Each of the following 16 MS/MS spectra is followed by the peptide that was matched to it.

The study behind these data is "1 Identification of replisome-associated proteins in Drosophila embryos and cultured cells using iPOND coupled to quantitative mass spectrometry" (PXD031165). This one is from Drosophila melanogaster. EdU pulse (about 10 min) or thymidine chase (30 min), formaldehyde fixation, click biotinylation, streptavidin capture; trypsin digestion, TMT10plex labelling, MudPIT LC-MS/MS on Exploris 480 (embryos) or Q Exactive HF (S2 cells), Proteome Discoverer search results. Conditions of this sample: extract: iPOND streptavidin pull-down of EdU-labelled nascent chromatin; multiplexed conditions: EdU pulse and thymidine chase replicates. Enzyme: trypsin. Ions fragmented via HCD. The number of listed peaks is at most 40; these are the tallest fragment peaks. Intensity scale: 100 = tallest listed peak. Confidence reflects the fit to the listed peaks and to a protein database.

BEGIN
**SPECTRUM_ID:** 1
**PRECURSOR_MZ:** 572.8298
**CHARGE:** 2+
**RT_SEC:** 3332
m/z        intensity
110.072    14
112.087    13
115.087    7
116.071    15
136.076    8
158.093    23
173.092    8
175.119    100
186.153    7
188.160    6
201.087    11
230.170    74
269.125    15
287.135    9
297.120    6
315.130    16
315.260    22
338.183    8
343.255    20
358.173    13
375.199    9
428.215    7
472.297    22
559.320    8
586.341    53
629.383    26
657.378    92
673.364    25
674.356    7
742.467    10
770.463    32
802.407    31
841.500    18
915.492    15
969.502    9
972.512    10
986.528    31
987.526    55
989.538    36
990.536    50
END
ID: [TMT6plex]-IENAIAER
ID confidence: very high
Competing matches: nothing close
Cleavages seen: 7 of 7 | Protein: Eukaryotic translation initiation factor 3 subunit A (eIF3a, Q9VN25) | Protein's organism: Drosophila melanogaster | Observed mass: 1143.645 Da | Order not fixed by the main ion series: none
Annotated peaks:
y1: 175.119
b4: 657.378
tag ion: 230.170
b3: 586.341
b5: 770.463
y7: 802.407
a4: 629.383
y6: 673.364
y1-NH3: 158.093
b2: 472.297
a1: 315.260
b1: 343.255
b6: 841.500
int. ENA: 315.130
y3-NH3: 358.173
R-NH3 immonium: 112.087
int. AE: 201.087
a5: 742.467
y3: 375.199
y2-NH3: 287.135
int. AE-CO: 173.092
y5: 559.320
int. ENAI: 428.215
int. ENA-H2O: 297.120

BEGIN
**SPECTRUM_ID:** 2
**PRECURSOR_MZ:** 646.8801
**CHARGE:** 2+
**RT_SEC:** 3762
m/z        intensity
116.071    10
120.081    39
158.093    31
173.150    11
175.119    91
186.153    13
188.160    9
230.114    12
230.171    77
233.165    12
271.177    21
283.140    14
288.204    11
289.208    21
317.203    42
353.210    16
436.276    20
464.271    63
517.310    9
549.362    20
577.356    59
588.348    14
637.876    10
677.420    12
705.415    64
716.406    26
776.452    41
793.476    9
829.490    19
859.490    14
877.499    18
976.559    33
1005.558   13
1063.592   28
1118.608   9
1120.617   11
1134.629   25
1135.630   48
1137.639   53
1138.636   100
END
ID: [TMT6plex]-SFIQATQLR
ID confidence: very high
Competing matches: nothing close
Cleavages seen: 8 of 8 | Protein: Zinc finger protein su(Hw) (su(Hw), P08970) | Protein's organism: Drosophila melanogaster | Observed mass: 1291.746 Da | Order not fixed by the main ion series: none
Annotated peaks:
y1: 175.119
tag ion: 230.171
b4: 705.415
b2: 464.271
b3: 577.356
b1: 317.203
b5: 776.452
F immonium: 120.081
y8: 976.559
y1-NH3: 158.093
y6: 716.406
y2-NH3: 271.177
a1: 289.208
a2: 436.276
a3: 549.362
y7: 829.490
b6: 877.499
b6-H2O: 859.490
y5: 588.348
b7: 1005.558
a4: 677.420
int. TQ: 230.114
y2: 288.204
parent-H2O 2+: 637.876
y4: 517.310

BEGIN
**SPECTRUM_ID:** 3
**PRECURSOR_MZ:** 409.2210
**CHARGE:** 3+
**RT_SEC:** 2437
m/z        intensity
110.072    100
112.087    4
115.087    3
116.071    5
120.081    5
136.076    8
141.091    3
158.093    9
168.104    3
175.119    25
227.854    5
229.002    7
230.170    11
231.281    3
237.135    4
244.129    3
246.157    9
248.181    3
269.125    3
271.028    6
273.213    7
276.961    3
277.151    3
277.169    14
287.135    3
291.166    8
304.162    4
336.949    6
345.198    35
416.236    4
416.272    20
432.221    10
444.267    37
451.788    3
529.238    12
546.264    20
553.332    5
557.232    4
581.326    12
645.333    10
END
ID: [TMT6plex]-DVHVNGAER
ID confidence: very high
Competing matches: nothing close
Cleavages seen: 7 of 8 | Observed mass: 1224.641 Da | Order not fixed by the main ion series: G6-A7
Annotated peaks:
H immonium: 110.072
b2: 444.267
b1: 345.198
y1: 175.119
y5: 546.264
a2: 416.272
y5-NH3: 529.238
b3: 581.326
tag ion: 230.170
y4: 432.221
y6: 645.333
y1-NH3: 158.093
b3 2+: 291.166
a3: 553.332
int. VH: 237.135
y2: 304.162
R-NH3 immonium: 112.087
y2-NH3: 287.135

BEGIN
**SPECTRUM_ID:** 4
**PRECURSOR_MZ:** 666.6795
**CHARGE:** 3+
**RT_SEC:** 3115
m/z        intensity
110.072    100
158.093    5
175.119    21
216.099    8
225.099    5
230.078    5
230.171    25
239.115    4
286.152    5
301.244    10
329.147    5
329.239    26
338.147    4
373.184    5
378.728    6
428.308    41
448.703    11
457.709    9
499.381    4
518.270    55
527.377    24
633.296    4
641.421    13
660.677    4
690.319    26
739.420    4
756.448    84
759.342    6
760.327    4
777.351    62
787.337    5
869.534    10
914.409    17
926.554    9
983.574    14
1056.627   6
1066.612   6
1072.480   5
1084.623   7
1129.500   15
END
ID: [TMT6plex]-VVVNDLGGTHSGDGASQR
ID confidence: very high
Competing matches: nothing close
Cleavages seen: 14 of 17 | Protein: Peroxisomal multifunctional enzyme type 2 (Mfe2, Q9VXJ0) | Protein's organism: Drosophila melanogaster | Observed mass: 1997.017 Da | Order not fixed by the main ion series: G14-Q17
Annotated peaks:
H immonium: 110.072
b5: 756.448
y8: 777.351
y5: 518.270
b2: 428.308
b1: 329.239
y7: 690.319
tag ion: 230.171
b3: 527.377
y1: 175.119
y9: 914.409
y12: 1129.500
b8: 983.574
b4: 641.421
y9-H2O 2+: 448.703
a1: 301.244
b6: 869.534
y9 2+: 457.709
b7: 926.554
int. SQ: 216.099
b9: 1084.623
b9-H2O: 1066.612
a9: 1056.627
y8-H2O: 759.342
y1-NH3: 158.093
int. ND: 230.078
int. HS: 225.099
y11: 1072.480
y3-NH3: 373.184
int. VND: 329.147
y2-NH3: 286.152
int. TH: 239.115
b5-NH3: 739.420
y6: 633.296
y8-NH3: 760.327
a3: 499.381
parent-H2O 3+: 660.677

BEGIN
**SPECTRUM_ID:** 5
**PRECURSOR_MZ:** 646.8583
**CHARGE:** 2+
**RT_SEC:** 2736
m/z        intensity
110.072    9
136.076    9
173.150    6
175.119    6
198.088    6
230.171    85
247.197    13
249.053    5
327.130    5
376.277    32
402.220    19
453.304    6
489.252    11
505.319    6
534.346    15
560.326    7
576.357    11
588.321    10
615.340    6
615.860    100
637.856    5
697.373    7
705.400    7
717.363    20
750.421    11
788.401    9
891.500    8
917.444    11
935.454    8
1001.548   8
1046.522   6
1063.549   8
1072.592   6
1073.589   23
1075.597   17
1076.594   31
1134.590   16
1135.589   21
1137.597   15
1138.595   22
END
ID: [TMT6plex]-GDSVEAEK[TMT6plex]
ID confidence: very high
Competing matches: nothing close
Cleavages seen: 6 of 7 | Protein: Gamma-soluble NSF attachment protein (gammaSnap1, Q9U6R9) | Protein's organism: Drosophila melanogaster | Observed mass: 1291.702 Da | Order not fixed by the main ion series: G1-D2
Annotated peaks:
tag ion: 230.171
y1: 376.277
b5: 717.363
b2: 402.220
y3: 576.357
b3: 489.252
b7: 917.444
b4: 588.321
b6: 788.401
y6: 891.500
y4: 705.400
a4: 560.326
y2: 505.319
parent-H2O 2+: 637.856

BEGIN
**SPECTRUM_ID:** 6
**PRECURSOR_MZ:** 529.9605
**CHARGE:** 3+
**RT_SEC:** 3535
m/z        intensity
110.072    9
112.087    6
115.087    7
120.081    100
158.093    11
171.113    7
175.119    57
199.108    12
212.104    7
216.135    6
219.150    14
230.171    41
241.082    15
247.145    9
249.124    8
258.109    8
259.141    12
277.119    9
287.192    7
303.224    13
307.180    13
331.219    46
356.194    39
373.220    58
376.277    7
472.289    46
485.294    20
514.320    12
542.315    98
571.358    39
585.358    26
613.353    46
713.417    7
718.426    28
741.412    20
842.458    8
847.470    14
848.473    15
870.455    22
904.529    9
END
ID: [TMT6plex]-TPGGAQEFVVPTR
ID confidence: very high
Competing matches: nothing close
Cleavages seen: 10 of 12 | Protein: Aspartyl-tRNA synthetase, mitochondrial, isoform D (AspRS-m, M9PDL2) | Protein's organism: Drosophila melanogaster | Observed mass: 1586.860 Da | Order not fixed by the main ion series: P2-G3, P11-T12
Annotated peaks:
F immonium: 120.081
b4: 542.315
y3: 373.220
y1: 175.119
y4: 472.289
b1: 331.219
b5: 613.353
tag ion: 230.171
y3-NH3: 356.194
y5: 571.358
y6: 718.426
a5: 585.358
b7: 870.455
b6: 741.412
b3: 485.294
y7 M+1: 848.473
y7: 847.470
int. FV-CO: 219.150
a1: 303.224
a4: 514.320
int. PT: 199.108
y2-NH3: 259.141
y1-NH3: 158.093
int. EF: 277.119
int. FV: 247.145
a7: 842.458
int. QE: 258.109
int. EF-CO: 249.124
int. PT-CO: 171.113
int. PGG: 212.104
a6: 713.417
R-NH3 immonium: 112.087

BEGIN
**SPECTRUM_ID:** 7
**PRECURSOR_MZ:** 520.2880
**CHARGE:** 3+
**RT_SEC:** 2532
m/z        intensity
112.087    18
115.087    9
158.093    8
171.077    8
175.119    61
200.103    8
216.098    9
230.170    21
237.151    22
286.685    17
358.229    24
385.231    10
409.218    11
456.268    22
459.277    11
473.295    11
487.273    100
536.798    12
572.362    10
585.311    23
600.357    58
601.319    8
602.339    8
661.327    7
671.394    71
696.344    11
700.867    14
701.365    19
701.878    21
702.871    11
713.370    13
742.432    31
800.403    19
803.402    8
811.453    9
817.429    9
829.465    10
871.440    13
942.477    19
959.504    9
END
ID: [TMT6plex]-QEIAASQEAARR
ID confidence: very high
Competing matches: nothing close
Cleavages seen: 9 of 11 | Protein: Mitochondrial import inner membrane translocase subunit Tim16 (blp, Q9VF08) | Protein's organism: Drosophila melanogaster | Observed mass: 1557.842 Da | Order not fixed by the main ion series: A9-R11
Annotated peaks:
b2: 487.273
b4: 671.394
y1: 175.119
b3: 600.357
b5: 742.432
b1: 358.229
y5-NH3: 585.311
y4-NH3: 456.268
y4 2+: 237.151
tag ion: 230.170
y7-NH3: 800.403
y9-NH3: 942.477
R-NH3 immonium: 112.087
y8-NH3: 871.440
y6-NH3: 713.370
y10 2+: 536.798
y4: 473.295
a2: 459.277
y7 2+: 409.218
b6: 829.465
a3: 572.362
y3-NH3: 385.231
y9: 959.504
b6-H2O: 811.453
int. SQ: 216.098
y7: 817.429
y11 2+: 601.319
y1-NH3: 158.093
y5: 602.339

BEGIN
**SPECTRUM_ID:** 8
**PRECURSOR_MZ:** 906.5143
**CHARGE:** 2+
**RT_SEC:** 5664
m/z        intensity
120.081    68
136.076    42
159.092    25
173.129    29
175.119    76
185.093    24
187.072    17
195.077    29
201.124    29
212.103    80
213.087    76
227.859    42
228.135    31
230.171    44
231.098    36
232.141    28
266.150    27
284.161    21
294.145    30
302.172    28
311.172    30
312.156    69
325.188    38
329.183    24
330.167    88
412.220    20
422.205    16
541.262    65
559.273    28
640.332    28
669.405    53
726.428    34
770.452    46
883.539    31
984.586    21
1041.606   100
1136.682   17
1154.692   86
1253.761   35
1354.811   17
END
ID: [Acetyl]-STVQTVLGTITPNLLGR
ID confidence: very high
Competing matches: nothing close
Cleavages seen: 12 of 16 | Protein: Phosphotriesterase-related protein (CG18473, Q9VHF2) | Protein's organism: Drosophila melanogaster | Observed mass: 1811.014 Da | Order not fixed by the main ion series: S1-T2, P12-L15
Annotated peaks:
y10: 1041.606
b3: 330.167
y11: 1154.692
int. PN: 212.103
b2-H2O: 213.087
y1: 175.119
b3-H2O: 312.156
b5-H2O: 541.262
y6: 669.405
y7: 770.452
int. PNL: 325.188
b2: 231.098
y12: 1253.761
y8: 883.539
int. VQ: 228.135
int. TVQ-H2O: 311.172
int. TV-CO: 173.129
int. TV: 201.124
y2: 232.141
b5: 559.273
a3: 302.172
b6-H2O: 640.332
int. TVQ: 329.183
y9: 984.586
y11-H2O: 1136.682
y13: 1354.811

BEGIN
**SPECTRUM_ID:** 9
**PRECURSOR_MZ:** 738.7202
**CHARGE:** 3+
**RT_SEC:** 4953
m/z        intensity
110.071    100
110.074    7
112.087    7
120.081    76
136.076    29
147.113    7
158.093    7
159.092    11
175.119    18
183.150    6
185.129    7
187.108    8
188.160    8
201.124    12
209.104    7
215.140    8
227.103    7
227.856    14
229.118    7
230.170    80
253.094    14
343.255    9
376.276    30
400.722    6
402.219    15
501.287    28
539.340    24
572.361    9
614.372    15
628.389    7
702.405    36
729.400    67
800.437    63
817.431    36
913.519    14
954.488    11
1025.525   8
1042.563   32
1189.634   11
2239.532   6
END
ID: [TMT6plex]-GDVIDALEFAHDYYK[TMT6plex]
ID confidence: very high
Competing matches: nothing close
Cleavages seen: 13 of 14 | Protein: GH05406p (mRpS30, Q9VXP3) | Protein's organism: Drosophila melanogaster | Observed mass: 2213.139 Da | Order not fixed by the main ion series: G1-D2
Annotated peaks:
H immonium: 110.071
tag ion: 230.170
F immonium: 120.081
b5: 729.400
b6: 800.437
y3: 702.405
y4: 817.431
b8: 1042.563
y1: 376.276
Y immonium: 136.076
b3: 501.287
y2: 539.340
b4: 614.372
b2: 402.219
b7: 913.519
int. HD: 253.094
int. ID-CO: 201.124
b9: 1189.634
y5: 954.488
y6: 1025.525
int. AL: 185.129
int. ID: 229.118
int. AH: 209.104

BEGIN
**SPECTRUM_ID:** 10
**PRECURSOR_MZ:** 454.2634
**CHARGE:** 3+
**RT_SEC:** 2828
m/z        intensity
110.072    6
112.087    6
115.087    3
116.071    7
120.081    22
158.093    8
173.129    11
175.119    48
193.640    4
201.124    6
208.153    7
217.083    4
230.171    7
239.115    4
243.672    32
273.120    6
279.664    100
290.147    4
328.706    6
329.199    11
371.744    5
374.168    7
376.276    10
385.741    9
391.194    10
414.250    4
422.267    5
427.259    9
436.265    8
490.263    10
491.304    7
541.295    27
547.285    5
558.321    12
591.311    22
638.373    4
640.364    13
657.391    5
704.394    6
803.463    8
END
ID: [TMT6plex]-RGDVITVTDR
ID confidence: very high
Competing matches: nothing close
Cleavages seen: 8 of 9 | Protein: Growth factor receptor-bound protein 2 (drk, Q08012) | Protein's organism: Drosophila melanogaster | Observed mass: 1359.768 Da | Order not fixed by the main ion series: G2-D3
Annotated peaks:
b3 2+: 279.664
y1: 175.119
b3-NH3: 541.295
y5: 591.311
b4-NH3: 640.364
b3: 558.321
int. TV-CO: 173.129
b4 2+: 329.199
y3: 391.194
y4: 490.263
b5 2+: 385.741
b6-H2O 2+: 427.259
y1-NH3: 158.093
b6 2+: 436.265
y7: 803.463
tag ion: 230.171
y3-NH3: 374.168
int. TV: 201.124
R-NH3 immonium: 112.087
y2-NH3: 273.120
y6: 704.394
b4: 657.391
int. TD: 217.083
b1 2+: 193.640
y2: 290.147

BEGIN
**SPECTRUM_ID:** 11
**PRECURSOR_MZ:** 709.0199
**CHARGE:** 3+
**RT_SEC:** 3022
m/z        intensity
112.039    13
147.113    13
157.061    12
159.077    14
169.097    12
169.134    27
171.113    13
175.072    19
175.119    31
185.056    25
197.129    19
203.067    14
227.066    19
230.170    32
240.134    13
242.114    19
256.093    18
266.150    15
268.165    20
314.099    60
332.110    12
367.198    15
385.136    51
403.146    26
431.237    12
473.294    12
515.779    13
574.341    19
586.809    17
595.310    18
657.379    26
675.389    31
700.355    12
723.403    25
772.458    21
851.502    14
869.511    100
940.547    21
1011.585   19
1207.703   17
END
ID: [TMT6plex]-TAATTLEDGGSTQTMQQR
ID confidence: high
Competing matches: nothing close
Cleavages seen: 5 of 17 | Protein: LD05679p (Lipt1, Q8SX78) | Protein's organism: Drosophila melanogaster | Observed mass: 2124.038 Da | Order not fixed by the main ion series: T1-A3, L6-M15
Annotated peaks:
tag ion: 230.170
b5: 675.389
y1: 175.119
b5-H2O: 657.379
b4: 574.341
y3: 431.237
b3: 473.294

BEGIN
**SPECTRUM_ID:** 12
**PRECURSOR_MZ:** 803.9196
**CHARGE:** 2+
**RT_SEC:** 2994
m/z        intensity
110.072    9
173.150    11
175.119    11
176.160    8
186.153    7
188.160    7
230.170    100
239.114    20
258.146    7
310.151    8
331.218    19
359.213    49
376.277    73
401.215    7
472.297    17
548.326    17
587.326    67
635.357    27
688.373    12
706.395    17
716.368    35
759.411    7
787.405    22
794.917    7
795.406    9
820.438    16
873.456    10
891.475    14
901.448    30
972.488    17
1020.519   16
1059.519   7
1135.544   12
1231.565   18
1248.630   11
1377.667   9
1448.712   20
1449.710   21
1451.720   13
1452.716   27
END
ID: [TMT6plex]-ELDEANASGDK[TMT6plex]
ID confidence: very high
Competing matches: nothing close
Cleavages seen: 9 of 10 | Protein: Acetyl-CoA carboxylase, isoform A (Acc, A1Z784) | Protein's organism: Drosophila melanogaster | Observed mass: 1605.825 Da | Order not fixed by the main ion series: G9-D10
Annotated peaks:
tag ion: 230.170
y1: 376.277
b3: 587.326
b1: 359.213
b4: 716.368
b6: 901.448
y4: 635.357
b5: 787.405
a1: 331.218
b10: 1231.565
y3: 548.326
b7: 972.488
y5: 706.395
b2: 472.297
y6: 820.438
y8: 1020.519
y7: 891.475
y9: 1135.544
a4: 688.373
y10: 1248.630
a6: 873.456
parent-NH3 2+: 795.406
a5: 759.411
b8: 1059.519
parent-H2O 2+: 794.917

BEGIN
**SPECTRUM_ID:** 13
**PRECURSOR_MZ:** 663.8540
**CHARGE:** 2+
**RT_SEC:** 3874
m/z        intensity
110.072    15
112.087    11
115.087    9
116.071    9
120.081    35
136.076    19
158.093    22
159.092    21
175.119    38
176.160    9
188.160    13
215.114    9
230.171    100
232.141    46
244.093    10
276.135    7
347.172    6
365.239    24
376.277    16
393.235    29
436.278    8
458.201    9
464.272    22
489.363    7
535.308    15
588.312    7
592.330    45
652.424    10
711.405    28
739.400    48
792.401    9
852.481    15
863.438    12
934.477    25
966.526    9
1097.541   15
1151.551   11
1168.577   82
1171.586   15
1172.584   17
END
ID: [TMT6plex]-YAAGFLNEGR
ID confidence: very high
Competing matches: nothing close
Cleavages seen: 9 of 9 | Observed mass: 1325.693 Da | Order not fixed by the main ion series: none
Annotated peaks:
tag ion: 230.171
b5: 739.400
y2: 232.141
b4: 592.330
y1: 175.119
F immonium: 120.081
b1: 393.235
a5: 711.405
y9: 934.477
a1: 365.239
y1-NH3: 158.093
b2: 464.272
Y immonium: 136.076
b3: 535.308
b6: 852.481
y8: 863.438
R-NH3 immonium: 112.087
int. NE: 244.093
y7: 792.401
y2-NH3: 215.114
y4-NH3: 458.201
b7: 966.526
a2: 436.278
y5: 588.312
int. AGF: 276.135
int. AAGF: 347.172

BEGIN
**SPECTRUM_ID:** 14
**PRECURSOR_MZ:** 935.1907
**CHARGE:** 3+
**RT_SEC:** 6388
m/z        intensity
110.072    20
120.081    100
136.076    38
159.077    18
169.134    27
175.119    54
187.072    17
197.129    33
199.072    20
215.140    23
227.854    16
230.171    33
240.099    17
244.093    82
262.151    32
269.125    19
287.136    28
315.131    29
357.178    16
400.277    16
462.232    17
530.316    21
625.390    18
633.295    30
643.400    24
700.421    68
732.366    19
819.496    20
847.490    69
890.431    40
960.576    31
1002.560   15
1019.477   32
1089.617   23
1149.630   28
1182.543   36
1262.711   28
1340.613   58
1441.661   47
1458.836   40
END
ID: [TMT6plex]-SNVLGFIEQQPVLFGTSILENIR
ID confidence: very high
Competing matches: nothing close
Cleavages seen: 11 of 22 | Observed mass: 2802.550 Da | Order not fixed by the main ion series: S1-V3, P11-V12, G15-I22
Annotated peaks:
F immonium: 120.081
b6: 847.490
b5: 700.421
y1: 175.119
y13: 1458.836
tag ion: 230.171
b7: 960.576
y10: 1149.630
y11: 1262.711
b4: 643.400
b8: 1089.617
b3: 530.316
a6: 819.496
b4-H2O: 625.390
int. LEN: 357.178
y9: 1002.560

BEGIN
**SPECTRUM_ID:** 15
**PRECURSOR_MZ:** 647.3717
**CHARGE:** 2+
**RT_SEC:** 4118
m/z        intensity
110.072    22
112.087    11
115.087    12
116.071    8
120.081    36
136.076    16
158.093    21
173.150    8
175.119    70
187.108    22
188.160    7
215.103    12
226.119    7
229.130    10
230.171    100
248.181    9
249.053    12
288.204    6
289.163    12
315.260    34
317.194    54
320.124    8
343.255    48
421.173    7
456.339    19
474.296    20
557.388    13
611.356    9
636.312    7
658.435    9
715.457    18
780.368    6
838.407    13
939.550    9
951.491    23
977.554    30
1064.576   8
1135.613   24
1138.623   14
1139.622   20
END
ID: [TMT6plex]-ILTTGFDAAR
ID confidence: very high
Competing matches: nothing close
Cleavages seen: 7 of 9 | Observed mass: 1292.729 Da | Order not fixed by the main ion series: F6-D7
Annotated peaks:
tag ion: 230.171
y1: 175.119
y3: 317.194
b1: 343.255
F immonium: 120.081
a1: 315.260
b7: 977.554
y9: 951.491
y1-NH3: 158.093
b2: 456.339
b5: 715.457
y8: 838.407
b3: 557.388
R-NH3 immonium: 112.087
y2-NH3: 229.130
b4: 658.435
int. GFD: 320.124
y6: 636.312
int. TGFD: 421.173

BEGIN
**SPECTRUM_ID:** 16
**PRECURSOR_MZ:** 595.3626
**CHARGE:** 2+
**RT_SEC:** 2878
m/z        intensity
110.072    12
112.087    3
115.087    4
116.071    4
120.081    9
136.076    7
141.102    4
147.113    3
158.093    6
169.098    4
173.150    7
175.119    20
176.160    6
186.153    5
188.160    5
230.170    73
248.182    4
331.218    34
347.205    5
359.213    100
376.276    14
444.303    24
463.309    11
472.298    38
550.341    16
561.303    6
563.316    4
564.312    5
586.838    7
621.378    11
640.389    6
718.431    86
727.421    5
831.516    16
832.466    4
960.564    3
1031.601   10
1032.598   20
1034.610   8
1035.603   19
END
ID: [TMT6plex]-EIPASSK[TMT6plex]
ID confidence: very high
Competing matches: nothing close
Cleavages seen: 6 of 6 | Protein: ATP-binding cassette sub-family F member 2 (Dmel\CG9281, Q9VXR5) | Protein's organism: Drosophila melanogaster | Observed mass: 1188.711 Da | Order not fixed by the main ion series: none
Annotated peaks:
b1: 359.213
y5: 718.431
tag ion: 230.170
b2: 472.298
a1: 331.218
a2: 444.303
y3: 550.341
y6: 831.516
y1: 376.276
y4: 621.378
y2: 463.309
b4: 640.389
b5: 727.421
int. PA-CO: 141.102
int. PA: 169.098